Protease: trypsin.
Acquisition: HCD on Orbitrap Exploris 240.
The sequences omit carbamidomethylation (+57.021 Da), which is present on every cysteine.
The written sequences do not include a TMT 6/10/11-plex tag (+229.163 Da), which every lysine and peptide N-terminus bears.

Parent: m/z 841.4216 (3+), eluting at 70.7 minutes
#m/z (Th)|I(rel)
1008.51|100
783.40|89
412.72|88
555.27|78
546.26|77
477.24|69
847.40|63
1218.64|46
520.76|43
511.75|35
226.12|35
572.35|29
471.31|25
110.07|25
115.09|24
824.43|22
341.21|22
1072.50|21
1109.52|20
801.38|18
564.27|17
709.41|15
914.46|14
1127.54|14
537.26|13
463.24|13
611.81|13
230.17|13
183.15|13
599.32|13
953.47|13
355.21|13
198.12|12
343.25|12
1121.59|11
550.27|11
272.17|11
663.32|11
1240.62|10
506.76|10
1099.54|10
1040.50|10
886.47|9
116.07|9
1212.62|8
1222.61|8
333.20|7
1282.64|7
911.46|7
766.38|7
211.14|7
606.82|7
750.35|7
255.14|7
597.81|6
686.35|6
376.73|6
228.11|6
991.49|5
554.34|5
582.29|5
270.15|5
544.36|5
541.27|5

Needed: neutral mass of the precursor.
Using (m/z − 1.00728) × 3, the mass is 2521.243 Da.

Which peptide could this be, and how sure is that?
LQTHDESSLPLPQPSPFM(ox)PR (firm, 99%)

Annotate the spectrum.
110.07 = immonium H, 183.15 = internal-LP-CO, 198.12 = internal-PQ-CO, 211.14 = internal-LP, 226.12 = internal-PQ, 230.17 = tag ion, 255.14 = y2-NH3, 272.17 = y2, 343.25 = b1, 355.21 = b4++, 412.72 = b5++, 471.31 = b2, 477.24 = b6++, 511.75 = b7-H2O++, 520.76 = b7++, 544.36 = a3, 554.34 = b3-H2O, 555.27 = b8-H2O++, 564.27 = b8++, 572.35 = b3, 599.32 = y5-CH4SO, 611.81 = b9-H2O++, 663.32 = y5, 686.35 = y6-CH4SO, 709.41 = b4, 750.35 = y6, 783.40 = y7-CH4SO, 824.43 = b5, 847.40 = y7, 911.46 = y8-CH4SO, 953.47 = b6, 1008.51 = y9-CH4SO, 1040.50 = b7, 1072.50 = y9, 1099.54 = a8, 1109.52 = b8-H2O, 1121.59 = y10-CH4SO, 1127.54 = b8, 1212.62 = a9, 1218.64 = y11-CH4SO, 1222.61 = b9-H2O, 1240.62 = b9, 1282.64 = y11

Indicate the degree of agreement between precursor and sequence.
m/z calculated: 841.4352. Resulting error: -16.2 ppm.

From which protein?
Regulating synaptic membrane exocytosis protein 1 (Rims1, Q99NE5), residues 702 to 721.

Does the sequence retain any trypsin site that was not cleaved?
None present.